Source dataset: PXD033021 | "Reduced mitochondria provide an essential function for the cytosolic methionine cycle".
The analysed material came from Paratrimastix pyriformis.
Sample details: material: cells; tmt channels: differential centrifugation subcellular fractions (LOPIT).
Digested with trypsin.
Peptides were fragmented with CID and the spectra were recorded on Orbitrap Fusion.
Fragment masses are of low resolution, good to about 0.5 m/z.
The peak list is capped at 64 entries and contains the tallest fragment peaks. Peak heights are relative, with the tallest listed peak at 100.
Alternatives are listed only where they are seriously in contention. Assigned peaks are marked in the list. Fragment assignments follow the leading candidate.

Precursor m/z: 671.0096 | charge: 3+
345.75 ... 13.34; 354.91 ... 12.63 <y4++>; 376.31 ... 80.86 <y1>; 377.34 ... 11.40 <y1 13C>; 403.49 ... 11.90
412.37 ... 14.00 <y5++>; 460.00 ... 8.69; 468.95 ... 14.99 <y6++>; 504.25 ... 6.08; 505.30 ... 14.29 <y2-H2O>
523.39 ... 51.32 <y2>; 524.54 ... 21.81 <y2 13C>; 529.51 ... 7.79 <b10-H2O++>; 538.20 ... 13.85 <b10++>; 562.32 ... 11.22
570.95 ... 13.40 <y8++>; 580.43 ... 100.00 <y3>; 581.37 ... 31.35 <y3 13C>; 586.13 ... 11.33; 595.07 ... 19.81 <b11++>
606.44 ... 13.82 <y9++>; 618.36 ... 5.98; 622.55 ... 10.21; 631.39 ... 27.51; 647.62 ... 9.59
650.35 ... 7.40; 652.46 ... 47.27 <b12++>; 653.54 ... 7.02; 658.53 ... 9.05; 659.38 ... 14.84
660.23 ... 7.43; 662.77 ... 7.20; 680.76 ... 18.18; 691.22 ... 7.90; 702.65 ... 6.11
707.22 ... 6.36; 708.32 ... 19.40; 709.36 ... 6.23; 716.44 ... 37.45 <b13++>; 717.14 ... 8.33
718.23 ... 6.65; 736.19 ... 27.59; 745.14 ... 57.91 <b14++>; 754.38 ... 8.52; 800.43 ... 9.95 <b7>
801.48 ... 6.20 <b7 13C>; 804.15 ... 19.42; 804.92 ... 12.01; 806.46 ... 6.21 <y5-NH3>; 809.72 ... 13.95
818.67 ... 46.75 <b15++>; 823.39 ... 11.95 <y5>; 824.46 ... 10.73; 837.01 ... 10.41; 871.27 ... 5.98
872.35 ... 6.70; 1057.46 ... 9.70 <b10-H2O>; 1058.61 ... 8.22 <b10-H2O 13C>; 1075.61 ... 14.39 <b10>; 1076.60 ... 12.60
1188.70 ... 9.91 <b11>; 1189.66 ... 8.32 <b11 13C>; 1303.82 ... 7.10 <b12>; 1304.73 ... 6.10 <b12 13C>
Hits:
  EADFHTVAGFLDQGFK[TMT6plex] (0.99)
Modified residues: a TMT 6/10/11-plex tag on K16; Elemental formula: C90[13C]4H136N21[15N]O27; Precursor error: +1.0 ppm; Share of listed intensity explained: 65%; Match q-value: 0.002; Source protein: Serine hydroxymethyltransferase (PAPYR_1430, M4QUY1); Observed mass: 2010.007 Da